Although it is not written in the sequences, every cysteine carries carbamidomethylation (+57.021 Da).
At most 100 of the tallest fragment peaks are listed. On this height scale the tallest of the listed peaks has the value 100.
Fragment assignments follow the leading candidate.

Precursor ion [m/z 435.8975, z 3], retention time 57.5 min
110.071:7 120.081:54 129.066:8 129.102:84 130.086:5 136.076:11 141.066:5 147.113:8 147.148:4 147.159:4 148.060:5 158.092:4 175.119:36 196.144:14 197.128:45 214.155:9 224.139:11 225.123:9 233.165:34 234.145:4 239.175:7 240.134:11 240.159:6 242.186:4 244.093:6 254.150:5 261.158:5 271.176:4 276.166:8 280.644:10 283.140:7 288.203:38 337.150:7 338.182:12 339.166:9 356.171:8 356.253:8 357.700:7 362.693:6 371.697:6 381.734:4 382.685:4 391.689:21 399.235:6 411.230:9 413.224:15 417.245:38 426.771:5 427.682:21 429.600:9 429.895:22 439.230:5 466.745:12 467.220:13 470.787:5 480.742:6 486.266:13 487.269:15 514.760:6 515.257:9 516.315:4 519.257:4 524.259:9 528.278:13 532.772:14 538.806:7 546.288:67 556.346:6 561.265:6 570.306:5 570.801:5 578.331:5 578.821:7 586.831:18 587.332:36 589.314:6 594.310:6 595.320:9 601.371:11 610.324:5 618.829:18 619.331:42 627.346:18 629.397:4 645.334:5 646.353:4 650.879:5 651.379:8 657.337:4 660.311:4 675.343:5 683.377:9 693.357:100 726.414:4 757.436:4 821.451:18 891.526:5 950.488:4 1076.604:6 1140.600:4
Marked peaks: 175.12: y1, 288.20: y2, 417.25: y3, 546.29: y4, 693.36: y5, 821.45: y6, 411.23: y6^2, 950.49: y7, 532.77: y8^2, 589.31: y9^2, 158.09: y1-NH3, 271.18: y2-NH3, 399.24: y3-H2O, 528.28: y4-H2O, 675.34: y5-H2O, 466.75: y7-H2O^2, 524.26: y8-NH3^2, 224.14: b2-H2O, 225.12: b2-NH3, 338.18: b3-H2O, 339.17: b3-NH3, 467.22: b4-H2O, 595.32: b5-H2O, 371.70: b6-H2O^2, 214.16: a2, 429.90: precursor-H2O^3, 244.09: int(NE), 519.26: int(NEKF), 120.08: immonium F
Rank 1: QLNEKFQ[Deamidated]ELR, 0.99
Formula: C57H92N16O19; Share of listed intensity explained: 43%; Bonds covered: 9 of 9; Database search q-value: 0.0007; Stretches of unproven order: none

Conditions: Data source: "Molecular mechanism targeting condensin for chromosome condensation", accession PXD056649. In terms of species, the sample is from Saccharomyces cerevisiae. Conditions of this sample: material: recombinant full-length Sgo1 with condensin holo-complex; treatment: BS3 crosslinking; extract: gel band, GluC then trypsin digest. The proteins had been digested by trypsin. Spectra from Orbitrap Fusion Lumos.